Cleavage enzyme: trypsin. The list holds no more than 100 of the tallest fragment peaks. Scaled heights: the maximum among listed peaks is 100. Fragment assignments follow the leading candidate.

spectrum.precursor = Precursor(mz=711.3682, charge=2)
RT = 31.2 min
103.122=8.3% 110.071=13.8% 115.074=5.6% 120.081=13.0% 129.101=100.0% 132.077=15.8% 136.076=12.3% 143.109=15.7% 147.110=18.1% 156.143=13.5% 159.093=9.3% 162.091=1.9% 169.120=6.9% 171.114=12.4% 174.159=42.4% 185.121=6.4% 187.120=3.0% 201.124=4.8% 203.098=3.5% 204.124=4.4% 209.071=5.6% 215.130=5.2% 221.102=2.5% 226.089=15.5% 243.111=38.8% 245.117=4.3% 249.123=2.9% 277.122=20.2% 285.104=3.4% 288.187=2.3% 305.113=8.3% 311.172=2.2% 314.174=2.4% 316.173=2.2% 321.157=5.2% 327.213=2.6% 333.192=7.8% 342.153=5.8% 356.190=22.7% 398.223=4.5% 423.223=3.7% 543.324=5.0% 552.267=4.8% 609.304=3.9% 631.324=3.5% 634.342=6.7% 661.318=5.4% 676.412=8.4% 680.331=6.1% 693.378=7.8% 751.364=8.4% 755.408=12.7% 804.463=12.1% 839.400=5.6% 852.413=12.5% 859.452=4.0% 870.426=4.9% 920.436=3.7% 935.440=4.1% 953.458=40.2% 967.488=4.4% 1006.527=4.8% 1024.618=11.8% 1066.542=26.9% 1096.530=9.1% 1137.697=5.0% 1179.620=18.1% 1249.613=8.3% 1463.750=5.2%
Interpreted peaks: 120.081 = immonium F | 129.101 = y1-18 | 147.110 = y1 | 243.111 = b2 | 356.190 = b3 | 423.223 = y3 | 552.267 = y4 | 680.331 = y5 | 751.364 = y6 | 852.413 = y7 | 935.440 = y8-18 | 953.458 = y8 | 1066.542 = y9 | 1179.620 = y10
Candidate: NQLITTAQEFEK
Match probability: 99%
Alternatives: none
Calculated monoisotopic mass: 1420.7198 Da | Precursor error: +1.4 ppm | Matched intensity: 43% | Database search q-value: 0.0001 | Residues whose order the peaks leave open: N1-Q2, F10-E11